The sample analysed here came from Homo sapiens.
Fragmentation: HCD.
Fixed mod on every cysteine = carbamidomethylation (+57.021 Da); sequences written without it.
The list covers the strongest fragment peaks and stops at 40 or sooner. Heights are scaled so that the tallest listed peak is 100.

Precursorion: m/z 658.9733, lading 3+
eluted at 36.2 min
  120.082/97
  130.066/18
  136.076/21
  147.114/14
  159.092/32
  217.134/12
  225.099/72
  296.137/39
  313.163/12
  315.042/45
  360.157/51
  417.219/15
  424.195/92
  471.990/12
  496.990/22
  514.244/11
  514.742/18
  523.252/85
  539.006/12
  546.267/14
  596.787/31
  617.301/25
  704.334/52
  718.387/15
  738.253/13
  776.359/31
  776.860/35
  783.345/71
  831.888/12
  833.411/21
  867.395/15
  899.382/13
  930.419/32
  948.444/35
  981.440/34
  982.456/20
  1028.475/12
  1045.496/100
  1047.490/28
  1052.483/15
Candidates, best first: {"SHAQPFDFPDDNQNSKK": "secure"}
Modified residues: none | Matched intensity: 67% | Cleavages seen: 9 of 16 | Protein match: Gap junction alpha-1 protein (GJA1, P17302) | Location: 330-346 | Order not fixed by the main ion series: S1-H2, P5-D7, N12-K16
Fragment matches:
120.082: imm F
147.114: y1
225.099: b2
296.137: b3
360.157: PFD internal
424.195: b4
514.742: y9-17^2
523.252: y9^2
596.787: y10^2
718.387: y6
776.359: y13^2
776.860: y13^2 iso1
783.345: b7
833.411: y7
867.395: y15-17^2
930.419: b8
948.444: y8
1028.475: y9-17
1045.496: y9